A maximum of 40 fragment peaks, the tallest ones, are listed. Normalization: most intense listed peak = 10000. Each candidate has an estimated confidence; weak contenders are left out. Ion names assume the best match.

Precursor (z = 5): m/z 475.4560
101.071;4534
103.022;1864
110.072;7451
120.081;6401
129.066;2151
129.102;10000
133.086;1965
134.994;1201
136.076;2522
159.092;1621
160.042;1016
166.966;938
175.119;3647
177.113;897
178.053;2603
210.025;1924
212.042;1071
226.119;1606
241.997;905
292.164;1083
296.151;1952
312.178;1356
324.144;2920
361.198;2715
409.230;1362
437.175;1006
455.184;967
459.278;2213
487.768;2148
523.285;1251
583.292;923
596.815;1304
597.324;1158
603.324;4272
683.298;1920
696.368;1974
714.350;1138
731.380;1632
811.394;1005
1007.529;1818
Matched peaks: 110.072 imm. H, 120.081 imm. F, 101.071 AG-CO internal, 175.119 y(1)+, 324.144 b(2)+, 129.066 AG internal, 487.768 y(9)++, 296.151 a(2)+, 683.298 b(5)+, 159.092 imm. W, 226.119 AGP internal, 409.230 y(3)+, 312.178 y(2)+, 596.815 y(11)++, 523.285 y(10)++, 437.175 b(3)-H2O+, 811.394 b(6)+, 455.184 b(3)+
Ranking:
#1 HWMLDKLTGVFAPRPSAGPHR - 99%
Calculated monoisotopic mass: 2372.2324 Da
Explained intensity: 49%
Taxon: Mus musculus

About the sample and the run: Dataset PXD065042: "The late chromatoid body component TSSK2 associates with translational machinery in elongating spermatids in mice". Taxon: Mus musculus. The sample: strain: C57BL/6; material: testis lysate; treatment: anti-TSSK2 immunoprecipitation; extract: co-immunoprecipitation on Protein G beads. Digestion protease: trypsin. Mass spectrometer Q Exactive HF, fragmentation HCD.